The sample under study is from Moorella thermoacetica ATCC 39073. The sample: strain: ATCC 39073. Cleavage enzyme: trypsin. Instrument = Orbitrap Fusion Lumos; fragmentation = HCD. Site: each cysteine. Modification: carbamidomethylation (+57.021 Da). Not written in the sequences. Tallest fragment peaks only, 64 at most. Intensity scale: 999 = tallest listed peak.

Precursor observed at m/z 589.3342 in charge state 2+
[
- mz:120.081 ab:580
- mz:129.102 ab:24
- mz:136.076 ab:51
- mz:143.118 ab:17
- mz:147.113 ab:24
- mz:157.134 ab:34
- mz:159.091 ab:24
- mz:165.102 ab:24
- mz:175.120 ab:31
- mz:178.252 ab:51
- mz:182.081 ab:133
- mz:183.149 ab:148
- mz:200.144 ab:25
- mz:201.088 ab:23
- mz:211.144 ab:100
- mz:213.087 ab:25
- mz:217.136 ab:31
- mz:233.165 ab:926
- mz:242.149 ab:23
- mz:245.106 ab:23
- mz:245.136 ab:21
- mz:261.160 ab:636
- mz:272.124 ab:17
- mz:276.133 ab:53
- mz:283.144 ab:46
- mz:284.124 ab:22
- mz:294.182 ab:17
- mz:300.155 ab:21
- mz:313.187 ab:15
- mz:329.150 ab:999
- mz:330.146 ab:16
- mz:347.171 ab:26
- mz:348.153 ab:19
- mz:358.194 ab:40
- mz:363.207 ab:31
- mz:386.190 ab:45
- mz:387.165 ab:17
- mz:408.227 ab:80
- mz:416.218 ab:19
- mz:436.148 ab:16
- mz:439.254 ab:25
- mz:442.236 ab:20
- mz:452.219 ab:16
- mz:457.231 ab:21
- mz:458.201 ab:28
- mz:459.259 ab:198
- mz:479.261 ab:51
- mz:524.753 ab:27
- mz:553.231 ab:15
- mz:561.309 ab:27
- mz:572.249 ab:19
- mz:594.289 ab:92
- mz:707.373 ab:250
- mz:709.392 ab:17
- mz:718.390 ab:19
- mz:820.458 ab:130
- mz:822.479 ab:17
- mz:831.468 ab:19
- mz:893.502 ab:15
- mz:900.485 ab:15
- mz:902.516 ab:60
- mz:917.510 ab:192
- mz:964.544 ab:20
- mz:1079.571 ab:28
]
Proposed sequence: LFPLIDANFK
Confidence in the match: 70%
Not ruled out: LFPIIDANFK (prob. 25%)
Observed mass: 1176.654 Da
Assignments for the first candidate: 120.081 is immonium F, 129.102 is y(1)-18, 147.113 is y(1), 183.149 is int PL-28, 211.144 is int PL, 233.165 is a(2), 261.160 is b(2), 294.182 is y(2), 300.155 is int IDA, 408.227 is y(3), 439.254 is int PLID, 459.259 is y(8)(2+), 479.261 is y(4), 594.289 is y(5), 707.373 is y(6), 820.458 is y(7), 900.485 is y(8)-17, 917.510 is y(8)